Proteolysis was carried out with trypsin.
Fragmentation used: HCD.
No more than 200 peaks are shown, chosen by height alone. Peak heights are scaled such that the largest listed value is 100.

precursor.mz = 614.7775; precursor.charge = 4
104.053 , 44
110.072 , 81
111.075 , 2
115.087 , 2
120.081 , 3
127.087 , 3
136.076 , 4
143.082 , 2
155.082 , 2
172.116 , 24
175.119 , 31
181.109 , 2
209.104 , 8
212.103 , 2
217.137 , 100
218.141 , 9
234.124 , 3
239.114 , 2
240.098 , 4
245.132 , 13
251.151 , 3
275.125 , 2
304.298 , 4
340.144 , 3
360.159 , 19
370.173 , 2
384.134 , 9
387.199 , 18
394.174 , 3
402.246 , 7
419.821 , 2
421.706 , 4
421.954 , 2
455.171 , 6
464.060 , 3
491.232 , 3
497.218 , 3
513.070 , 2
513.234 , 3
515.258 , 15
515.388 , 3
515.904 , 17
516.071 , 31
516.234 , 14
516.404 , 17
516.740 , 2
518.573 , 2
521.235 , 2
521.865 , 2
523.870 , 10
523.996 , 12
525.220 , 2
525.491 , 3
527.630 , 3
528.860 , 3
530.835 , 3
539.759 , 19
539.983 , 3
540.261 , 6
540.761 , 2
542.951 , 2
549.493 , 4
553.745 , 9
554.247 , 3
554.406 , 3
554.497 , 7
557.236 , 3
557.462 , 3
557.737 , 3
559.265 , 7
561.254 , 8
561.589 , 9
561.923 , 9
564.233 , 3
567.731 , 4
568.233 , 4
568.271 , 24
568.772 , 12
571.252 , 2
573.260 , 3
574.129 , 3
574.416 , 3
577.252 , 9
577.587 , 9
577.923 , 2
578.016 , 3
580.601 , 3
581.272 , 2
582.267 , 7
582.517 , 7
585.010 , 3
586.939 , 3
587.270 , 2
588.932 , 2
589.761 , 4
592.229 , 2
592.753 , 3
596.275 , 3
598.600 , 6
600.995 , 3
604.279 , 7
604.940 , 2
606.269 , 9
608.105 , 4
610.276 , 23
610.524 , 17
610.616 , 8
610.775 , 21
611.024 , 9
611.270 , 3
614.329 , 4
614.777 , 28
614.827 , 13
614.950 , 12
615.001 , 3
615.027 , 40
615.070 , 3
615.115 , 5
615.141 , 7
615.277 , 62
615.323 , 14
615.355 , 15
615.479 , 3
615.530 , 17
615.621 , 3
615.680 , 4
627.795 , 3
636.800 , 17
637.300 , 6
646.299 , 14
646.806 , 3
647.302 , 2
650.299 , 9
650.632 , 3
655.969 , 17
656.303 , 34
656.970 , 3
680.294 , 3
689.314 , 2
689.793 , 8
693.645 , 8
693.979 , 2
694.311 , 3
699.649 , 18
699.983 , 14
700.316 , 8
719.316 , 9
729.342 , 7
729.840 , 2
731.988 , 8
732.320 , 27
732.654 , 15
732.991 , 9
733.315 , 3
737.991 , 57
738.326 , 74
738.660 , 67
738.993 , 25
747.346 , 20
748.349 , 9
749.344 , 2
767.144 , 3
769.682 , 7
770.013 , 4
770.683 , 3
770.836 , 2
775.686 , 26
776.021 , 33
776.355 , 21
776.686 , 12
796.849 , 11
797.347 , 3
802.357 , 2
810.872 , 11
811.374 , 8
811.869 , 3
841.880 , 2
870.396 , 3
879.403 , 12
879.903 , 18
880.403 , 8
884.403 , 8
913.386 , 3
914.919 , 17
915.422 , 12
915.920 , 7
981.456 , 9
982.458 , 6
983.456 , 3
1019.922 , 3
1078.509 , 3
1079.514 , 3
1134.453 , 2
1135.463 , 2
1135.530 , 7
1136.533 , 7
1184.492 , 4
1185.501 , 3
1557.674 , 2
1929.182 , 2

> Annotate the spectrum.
{"217.137": "a2", "110.072": "imm H", "738.326": "y19+++ M+1", "738.660": "y19+++ M+2", "737.991": "y19+++", "104.053": "imm M", "656.303": "y17+++ M+1", "776.021": "y20+++ M+1", "175.119": "y1", "614.777": "parent++++", "775.686": "y20+++", "738.993": "y19+++ M+3", "568.271": "y10++", "610.276": "y16+++", "776.355": "y20+++ M+2", "610.775": "parent-NH3++++ M+1", "747.346": "y6", "360.159": "b3", "539.759": "y9++", "879.903": "y15++ M+1", "387.199": "y3", "699.649": "y18+++", "636.800": "y11++", "610.524": "parent-NH3++++", "655.969": "y17+++", "914.919": "y16++", "515.258": "y4", "646.299": "y5", "699.983": "y18+++ M+1", "245.132": "b2", "568.772": "y10++ M+1", "915.422": "y16++ M+1", "776.686": "y20+++ M+3", "879.403": "y15++", "810.872": "y14++", "611.024": "parent-NH3++++ M+2", "981.456": "y8", "218.141": "a2 M+1", "748.349": "y6 M+1", "553.745": "y19++++", "384.134": "int(DMH)", "884.403": "y7", "700.316": "y18+++ M+2", "610.616": "y16+++ M+1", "880.403": "y15++ M+2", "209.104": "int(HA)", "811.374": "y14++ M+1", "689.793": "b12++", "1135.530": "y10", "559.265": "y10-H2O++", "915.920": "y16++ M+2", "1136.533": "y10 M+1", "729.342": "y13++", "455.171": "int(DMHA)", "637.300": "y11++ M+1", "982.458": "y8 M+1", "540.261": "y9++ M+1", "136.076": "imm Y", "1184.492": "b10", "627.795": "y11-H2O++", "491.232": "y8++", "1078.509": "y9", "1079.514": "y9 M+1", "983.456": "y8 M+2", "557.737": "b9++ M+1", "592.753": "b10++", "127.087": "int(GP-CO)", "557.236": "b9++", "340.144": "int(MHA)", "1185.501": "b10 M+1", "870.396": "y15-H2O++", "611.270": "parent-NH3++++ M+3", "497.218": "int(IDMH)", "811.869": "y14++ M+2", "370.173": "y3-NH3", "181.109": "int(HA-CO)", "540.761": "y9++ M+2", "155.082": "int(GP)", "111.075": "imm H M+1", "239.114": "int(HT)", "729.840": "y13++ M+1", "802.357": "y14-NH3++", "647.302": "y5 M+1"}

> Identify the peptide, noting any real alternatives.
MIDMHAHYNAHGPPHTMQPDR
Certainty: high, 99%
Competing matches: none